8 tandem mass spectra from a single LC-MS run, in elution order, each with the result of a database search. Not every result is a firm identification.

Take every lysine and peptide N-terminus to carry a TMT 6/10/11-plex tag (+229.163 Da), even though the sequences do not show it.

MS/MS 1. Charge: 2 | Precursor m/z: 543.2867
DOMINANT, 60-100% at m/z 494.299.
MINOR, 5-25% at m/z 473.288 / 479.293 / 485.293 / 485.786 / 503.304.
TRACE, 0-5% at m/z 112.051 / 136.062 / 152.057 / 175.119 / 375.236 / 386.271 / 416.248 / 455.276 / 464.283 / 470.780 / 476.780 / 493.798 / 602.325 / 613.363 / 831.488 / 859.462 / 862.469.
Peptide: RASS[+79.9663]LSR, probability 60% or RAS[+79.9663]SLSR, probability 30%
Interpreted peaks for the first candidate: 175.119 y1; 375.236 y3; 386.271 b1; 494.299 precursor-H3PO4++; 602.325 y6-H3PO4; 613.363 b4-H3PO4

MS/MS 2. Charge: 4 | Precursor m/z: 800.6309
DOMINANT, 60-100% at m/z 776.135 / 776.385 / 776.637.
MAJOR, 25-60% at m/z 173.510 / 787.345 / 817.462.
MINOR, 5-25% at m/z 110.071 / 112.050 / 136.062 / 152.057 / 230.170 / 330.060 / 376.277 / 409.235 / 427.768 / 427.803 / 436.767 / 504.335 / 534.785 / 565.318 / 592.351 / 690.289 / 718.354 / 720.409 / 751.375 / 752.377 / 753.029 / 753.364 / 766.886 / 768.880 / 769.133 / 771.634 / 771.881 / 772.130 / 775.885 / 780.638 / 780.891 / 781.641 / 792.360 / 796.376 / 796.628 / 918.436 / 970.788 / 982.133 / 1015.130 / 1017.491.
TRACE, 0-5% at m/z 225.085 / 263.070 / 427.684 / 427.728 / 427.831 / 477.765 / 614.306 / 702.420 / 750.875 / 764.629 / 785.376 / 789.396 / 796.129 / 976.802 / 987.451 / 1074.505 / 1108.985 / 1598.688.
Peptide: EKSS[+79.9663]QESGEETGSQENHPQESK, probability 50% or EKS[+79.9663]SQESGEETGSQENHPQESK, probability 40%
Interpreted peaks for the first candidate: 110.071 immonium H; 230.170 intact tag; 376.277 y1; 409.235 y5++; 436.767 b4-H3PO4++; 477.765 y6++; 534.785 y7++; 565.318 b6-H3PO4++; 592.351 y3; 614.306 b6++; 720.409 y4; 776.135 precursor-H3PO4++++; 776.385 precursor-H3PO4++++ 13C; 776.637 precursor-H3PO4++++ 13C2; 796.129 precursor-H2O++++; 796.376 precursor-NH3++++; 796.628 precursor-NH3++++ 13C; 817.462 y5; 1017.491 b15-H3PO4++; 1074.505 b16-H3PO4++

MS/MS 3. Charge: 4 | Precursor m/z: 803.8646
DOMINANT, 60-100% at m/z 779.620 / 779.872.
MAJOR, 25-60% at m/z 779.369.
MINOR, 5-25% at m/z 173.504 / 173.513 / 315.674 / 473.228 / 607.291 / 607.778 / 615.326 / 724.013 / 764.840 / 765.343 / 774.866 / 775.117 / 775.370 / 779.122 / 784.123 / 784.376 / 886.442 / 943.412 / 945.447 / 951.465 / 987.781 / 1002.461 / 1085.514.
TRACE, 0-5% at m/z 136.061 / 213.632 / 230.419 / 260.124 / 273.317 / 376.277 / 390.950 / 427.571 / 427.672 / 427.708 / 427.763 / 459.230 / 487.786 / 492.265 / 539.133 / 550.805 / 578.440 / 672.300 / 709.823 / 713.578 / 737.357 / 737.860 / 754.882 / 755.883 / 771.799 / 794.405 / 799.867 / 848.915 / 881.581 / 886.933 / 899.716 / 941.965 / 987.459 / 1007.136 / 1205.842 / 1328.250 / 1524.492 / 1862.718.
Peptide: REDEGEPGDEGQLEDEGS[+79.9663]QEKQGR, probability 90%
Interpreted peaks: 315.674 b3++; 473.228 b6++; 487.786 y6++; 550.805 y8-H3PO4++; 607.778 b9++; 615.326 y9-H3PO4++; 672.300 b10++; 737.357 y11-H3PO4++; 737.860 y11-H3PO4++ 13C; 764.840 b12++; 765.343 b12++ 13C; 779.369 precursor-H3PO4++++; 779.620 precursor-H3PO4++++ 13C; 779.872 precursor-H3PO4++++ 13C2; 886.442 y14-H3PO4++; 943.412 b15++; 945.447 b6; 1085.514 y18-H3PO4++

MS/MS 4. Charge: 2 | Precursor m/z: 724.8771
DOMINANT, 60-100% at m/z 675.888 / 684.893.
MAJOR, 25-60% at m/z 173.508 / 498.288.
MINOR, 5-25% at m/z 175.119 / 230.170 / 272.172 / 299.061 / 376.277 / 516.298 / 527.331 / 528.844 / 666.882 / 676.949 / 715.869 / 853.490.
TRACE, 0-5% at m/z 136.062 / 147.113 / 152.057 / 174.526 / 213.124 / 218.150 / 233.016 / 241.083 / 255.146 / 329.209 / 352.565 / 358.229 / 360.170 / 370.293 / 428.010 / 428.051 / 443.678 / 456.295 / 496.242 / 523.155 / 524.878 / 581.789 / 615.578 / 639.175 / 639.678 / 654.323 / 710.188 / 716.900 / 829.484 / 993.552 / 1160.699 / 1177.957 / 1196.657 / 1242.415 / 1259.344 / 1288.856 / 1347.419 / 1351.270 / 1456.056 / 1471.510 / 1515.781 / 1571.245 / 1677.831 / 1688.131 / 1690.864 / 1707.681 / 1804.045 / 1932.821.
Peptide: GAAS[+79.9663]PTQAALPR, probability 98%
Interpreted peaks: 175.119 y1; 230.170 intact tag; 255.146 y2-NH3; 272.172 y2; 358.229 b2; 456.295 y4; 498.288 b4-H3PO4; 527.331 y5; 581.789 y11++; 675.888 precursor-H3PO4++; 715.869 precursor-H2O++; 853.490 y8; 993.552 y10-H3PO4

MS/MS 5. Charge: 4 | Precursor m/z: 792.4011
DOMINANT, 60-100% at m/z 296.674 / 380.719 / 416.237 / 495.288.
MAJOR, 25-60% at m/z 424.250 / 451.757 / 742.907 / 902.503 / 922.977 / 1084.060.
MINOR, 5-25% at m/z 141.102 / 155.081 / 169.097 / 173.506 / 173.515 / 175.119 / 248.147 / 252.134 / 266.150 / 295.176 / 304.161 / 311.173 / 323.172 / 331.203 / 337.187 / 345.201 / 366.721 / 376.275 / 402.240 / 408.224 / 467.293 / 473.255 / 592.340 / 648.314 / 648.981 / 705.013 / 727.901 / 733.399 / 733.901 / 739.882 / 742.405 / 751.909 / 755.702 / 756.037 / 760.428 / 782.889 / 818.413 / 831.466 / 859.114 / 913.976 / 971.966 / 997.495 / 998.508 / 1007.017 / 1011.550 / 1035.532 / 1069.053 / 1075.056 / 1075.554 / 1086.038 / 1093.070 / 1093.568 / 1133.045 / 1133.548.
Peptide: GHAPPAAAPGPAPLSS[+79.9663]PVREPPQLEEER, probability 80% or GHAPPAAAPGPAPLS[+79.9663]SPVREPPQLEEER, probability 20%
Interpreted peaks for the first candidate: 141.102 internal AP-CO; 155.081 internal PG; 169.097 internal AP; 175.119 y1; 248.147 b3++; 252.134 internal PGP; 266.150 internal APP; 296.674 b4++; 304.161 y2; 311.173 internal PAAA; 323.172 internal PPQ; 337.187 internal APPA; 345.201 b5++; 380.719 b6++; 408.224 internal PPAAA; 416.237 b7++; 424.250 b2; 451.757 b8++; 467.293 a3; 495.288 b3; 592.340 b4; 648.314 y16+++; 739.882 y12++; 755.702 y20+++; 756.037 y20+++ 13C; 760.428 b6; 831.466 b7; 902.503 b8; 922.977 y16-H3PO4++; 971.966 y16++; 997.495 y8; 1007.017 y18-H3PO4++; 1035.532 y19-H3PO4++; 1084.060 y20-H3PO4++; 1133.045 y20++; 1133.548 y20++ 13C

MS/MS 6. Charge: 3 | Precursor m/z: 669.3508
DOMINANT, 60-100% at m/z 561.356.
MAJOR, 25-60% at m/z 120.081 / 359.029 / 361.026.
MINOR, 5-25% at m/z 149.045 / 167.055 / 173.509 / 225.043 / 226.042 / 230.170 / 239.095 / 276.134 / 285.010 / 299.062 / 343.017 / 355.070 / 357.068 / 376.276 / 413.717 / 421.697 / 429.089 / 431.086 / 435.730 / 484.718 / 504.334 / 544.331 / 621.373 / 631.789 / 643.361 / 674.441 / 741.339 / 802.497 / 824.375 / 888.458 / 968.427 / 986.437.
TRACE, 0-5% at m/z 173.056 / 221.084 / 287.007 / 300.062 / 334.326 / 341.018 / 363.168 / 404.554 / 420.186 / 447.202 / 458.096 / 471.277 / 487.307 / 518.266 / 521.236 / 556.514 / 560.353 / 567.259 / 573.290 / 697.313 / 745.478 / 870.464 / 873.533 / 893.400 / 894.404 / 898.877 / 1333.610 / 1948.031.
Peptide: ATS[+79.9663]TATSGFAGAIGQK, probability 65% or ATST[+79.9663]ATSGFAGAIGQK, probability 20% or AT[+79.9663]STATSGFAGAIGQK, probability 15%
Interpreted peaks for the first candidate: 120.081 immonium F; 230.170 intact tag; 276.134 internal GFA; 363.168 internal SGFA; 376.276 y1; 471.277 b3-H3PO4; 487.307 y2-NH3; 504.334 y2; 544.331 y3-NH3; 561.356 y3; 643.361 b5-H3PO4; 674.441 y4; 741.339 b5; 745.478 y5; 802.497 y6; 824.375 b6-H2O; 873.533 y7; 888.458 b8-H3PO4; 968.427 b8-H2O; 986.437 b8

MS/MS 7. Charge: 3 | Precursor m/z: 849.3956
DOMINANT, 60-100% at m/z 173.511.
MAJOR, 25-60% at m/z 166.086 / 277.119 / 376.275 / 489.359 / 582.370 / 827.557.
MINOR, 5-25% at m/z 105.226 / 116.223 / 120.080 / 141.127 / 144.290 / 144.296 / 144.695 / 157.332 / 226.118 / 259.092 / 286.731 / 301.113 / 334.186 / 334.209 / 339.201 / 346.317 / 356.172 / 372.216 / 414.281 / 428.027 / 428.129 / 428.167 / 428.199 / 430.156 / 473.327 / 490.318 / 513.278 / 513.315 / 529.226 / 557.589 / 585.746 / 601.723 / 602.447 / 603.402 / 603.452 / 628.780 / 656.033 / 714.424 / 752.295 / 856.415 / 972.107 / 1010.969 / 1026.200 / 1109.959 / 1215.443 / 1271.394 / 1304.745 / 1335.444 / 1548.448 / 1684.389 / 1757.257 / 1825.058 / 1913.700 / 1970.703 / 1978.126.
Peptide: ESES[+79.9663]ESDET[+79.9663]PPAAPQLIK, probability 20% or ES[+79.9663]ESESDET[+79.9663]PPAAPQLIK, probability 15% or ESESES[+79.9663]DET[+79.9663]PPAAPQLIK, probability 15% or ES[+79.9663]ES[+79.9663]ESDETPPAAPQLIK, probability 15%
Interpreted peaks for the first candidate: 376.275 y1; 414.281 y5++; 489.359 y2; 582.370 y9++; 602.447 y3; 827.557 y5

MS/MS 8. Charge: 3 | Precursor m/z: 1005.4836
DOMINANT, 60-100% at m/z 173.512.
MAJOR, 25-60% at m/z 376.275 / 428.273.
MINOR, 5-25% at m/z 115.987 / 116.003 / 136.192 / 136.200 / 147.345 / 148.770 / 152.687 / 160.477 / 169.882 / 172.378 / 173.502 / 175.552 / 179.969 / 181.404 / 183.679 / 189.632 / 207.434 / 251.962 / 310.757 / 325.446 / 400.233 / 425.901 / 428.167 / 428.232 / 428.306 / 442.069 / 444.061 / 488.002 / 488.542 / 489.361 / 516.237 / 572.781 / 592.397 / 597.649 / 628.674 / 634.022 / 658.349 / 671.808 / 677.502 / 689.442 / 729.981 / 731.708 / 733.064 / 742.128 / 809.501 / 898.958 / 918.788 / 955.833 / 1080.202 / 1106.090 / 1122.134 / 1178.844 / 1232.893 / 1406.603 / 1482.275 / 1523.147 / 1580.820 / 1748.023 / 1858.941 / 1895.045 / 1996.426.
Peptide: HSGFEDELS[+79.9663]EVLENQSSQAELK, probability 60% or HSGFEDELSEVLENQS[+79.9663]SQAELK, probability 15% or HSGFEDELSEVLENQSS[+79.9663]QAELK, probability 15%
Interpreted peaks for the first candidate: 376.275 y1; 489.361 y2; 516.237 b7++; 572.781 b8++; 658.349 b4; 671.808 b10-H3PO4++; 689.442 y4

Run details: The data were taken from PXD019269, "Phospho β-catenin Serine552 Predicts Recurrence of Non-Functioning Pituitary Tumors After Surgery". Sample source (organism): Homo sapiens. Phosphoproteomic comparison of non-functioning pituitary neuroendocrine tumours grouped as non-invasive/non-recurrent, invasive and recurrent, aiming to find phosphorylation markers of recurrence after surgery. Tumour lysates were pooled per subgroup, TMT 4-plex labelled, combined, fractionated into 12 fractions and each fraction run in duplicate. Recorded for this sample: material: pituitary tumour tissue; clinical group: non-functioning pituitary tumour; extract: TiO2 phosphopeptide enrichment; tmt channels: non-invasive/non-recurrent (126), invasive (127, 129), recurrent (130); fraction: bRPLC fraction 7. Enzyme: trypsin. Spectra from LTQ Orbitrap, fragmentation method HCD.